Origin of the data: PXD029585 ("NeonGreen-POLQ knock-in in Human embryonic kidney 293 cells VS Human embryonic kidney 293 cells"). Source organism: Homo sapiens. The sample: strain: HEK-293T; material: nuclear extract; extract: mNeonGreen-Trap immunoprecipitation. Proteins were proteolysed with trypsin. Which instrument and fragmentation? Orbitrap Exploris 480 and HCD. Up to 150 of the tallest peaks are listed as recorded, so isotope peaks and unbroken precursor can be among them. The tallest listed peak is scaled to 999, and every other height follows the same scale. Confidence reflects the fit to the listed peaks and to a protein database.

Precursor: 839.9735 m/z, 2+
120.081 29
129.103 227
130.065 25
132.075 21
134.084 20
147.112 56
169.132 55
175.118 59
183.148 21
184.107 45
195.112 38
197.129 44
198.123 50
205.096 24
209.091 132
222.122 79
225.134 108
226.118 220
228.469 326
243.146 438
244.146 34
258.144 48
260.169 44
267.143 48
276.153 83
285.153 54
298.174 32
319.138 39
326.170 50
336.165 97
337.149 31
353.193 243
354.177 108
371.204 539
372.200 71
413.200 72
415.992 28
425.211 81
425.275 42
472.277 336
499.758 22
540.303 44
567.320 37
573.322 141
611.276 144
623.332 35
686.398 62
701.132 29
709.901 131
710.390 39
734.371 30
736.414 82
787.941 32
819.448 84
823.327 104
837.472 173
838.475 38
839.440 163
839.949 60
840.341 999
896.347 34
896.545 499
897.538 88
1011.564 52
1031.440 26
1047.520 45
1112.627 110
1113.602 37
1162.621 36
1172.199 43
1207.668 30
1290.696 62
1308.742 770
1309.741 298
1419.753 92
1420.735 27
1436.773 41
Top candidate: NKQPVTDPLLTPVEK
Estimated probability: 0.99
Modified residues: none
Mass error: +1.4 ppm
Matched intensity: 57%
Bonds covered: 10 of 14
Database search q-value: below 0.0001
Source protein: U3 small nucleolar RNA-associated protein 14 homolog A (UTP14A, Q9BVJ6)
Protein positions: 195-209
Taxon: Homo sapiens
Precursor neutral mass: 1677.932 Da
Annotated peaks: y12 at 1308.742; b3 at 371.204; y8 at 896.545; b2 at 243.146; y4 at 472.277; y12 isotope at 1309.741; b3-18 at 353.193; y1-18 at 129.103; b2-17 at 226.118; y5 at 573.322; y13-18(2+) at 709.901; y10 at 1112.627; b2-18 at 225.134; b3-17 at 354.177; y13-17 at 1419.753; y2 at 276.153; internal PVTD at 413.200; y6 at 686.398; y1 at 147.112; internal PV-28 at 169.132; y9 at 1011.564; internal DPL at 326.170; y2-18 at 258.144; internal PV at 197.129; internal PLLT at 425.275; y13 at 1436.773; y13-17(2+) at 710.390; b5 at 567.320; b2 isotope at 244.146; internal PVT at 298.174; b11 at 1207.668